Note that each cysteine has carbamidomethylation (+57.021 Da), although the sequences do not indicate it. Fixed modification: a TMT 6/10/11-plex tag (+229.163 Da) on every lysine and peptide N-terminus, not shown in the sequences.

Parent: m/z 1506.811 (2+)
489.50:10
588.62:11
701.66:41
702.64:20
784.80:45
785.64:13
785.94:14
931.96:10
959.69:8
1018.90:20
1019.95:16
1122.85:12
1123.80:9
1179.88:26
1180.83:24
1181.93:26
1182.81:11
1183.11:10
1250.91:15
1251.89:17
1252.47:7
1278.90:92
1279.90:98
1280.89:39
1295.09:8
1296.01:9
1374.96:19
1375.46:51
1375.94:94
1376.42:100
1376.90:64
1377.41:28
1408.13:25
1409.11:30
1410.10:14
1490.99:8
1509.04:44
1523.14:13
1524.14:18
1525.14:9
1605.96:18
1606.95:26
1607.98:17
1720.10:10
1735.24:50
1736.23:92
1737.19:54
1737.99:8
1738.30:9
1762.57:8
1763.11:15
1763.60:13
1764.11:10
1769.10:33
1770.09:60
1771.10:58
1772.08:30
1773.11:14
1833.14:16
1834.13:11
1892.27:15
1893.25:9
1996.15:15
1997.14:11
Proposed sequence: GVISDGNSYGVPDDLLYSFPVVIK (firm, 99%)
Modifications: only the fixed ones; Chemical formula: C134[13C]8H220N28[15N]2O41; Calculated monoisotopic mass: 3011.6261 Da; Share of listed intensity explained: 36%; Cleavages seen: 15 of 23; From protein: Malate dehydrogenase, cytoplasmic (Mdh1, P14152); Protein positions: 270-293; Taxon: Mus musculus; Neutral mass: 3011.607 Da; Peptide ends: one end was not made by the enzyme
Interpreted peaks:
1375.94  b12
1278.90  b11
1735.24  y13
784.80  y5
701.66  b5
1179.88  b10
1181.93  y8
1408.13  y10
1180.83  b10 isotope
1018.90  y7
702.64  b5 isotope
1605.96  b14
1019.95  y7 isotope
1250.91  a11
785.64  y5 isotope
1523.14  y11
1122.85  b9
588.62  y3
1182.81  y8 isotope
489.50  y2
931.96  y6
1123.80  b9 isotope
1295.09  y9
1490.99  b13
959.69  b8

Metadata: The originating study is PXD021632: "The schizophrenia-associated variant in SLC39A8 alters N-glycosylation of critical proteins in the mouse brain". Sample organism: Mus musculus. Sample conditions: material: cerebral cortex; time: adult; extract: N-glycopeptides (HILIC and multi-lectin enrichment, PNGase F deglycosylated); fraction: 13. Enzymatic digestion was performed using trypsin. The instrument in this experiment was Orbitrap Fusion Lumos; ions were fragmented by CID. Fragment masses are of low resolution, good to about 0.5 m/z.